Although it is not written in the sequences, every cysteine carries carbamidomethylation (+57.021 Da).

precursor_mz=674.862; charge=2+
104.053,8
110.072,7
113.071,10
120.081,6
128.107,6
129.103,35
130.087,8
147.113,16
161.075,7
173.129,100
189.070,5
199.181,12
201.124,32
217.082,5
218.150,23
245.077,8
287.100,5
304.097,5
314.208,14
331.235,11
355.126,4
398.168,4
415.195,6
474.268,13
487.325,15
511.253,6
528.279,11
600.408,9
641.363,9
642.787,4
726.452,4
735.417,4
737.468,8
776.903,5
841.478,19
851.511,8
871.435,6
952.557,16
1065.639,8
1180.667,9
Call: not identified
Observed mass: 1347.709 Da

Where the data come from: In terms of species, the sample is from Borreliella burgdorferi. The sample: run type: fraction series; strain: B31-5A4; extract: total proteome, high pH reversed-phase fractionation; fraction: fraction 6.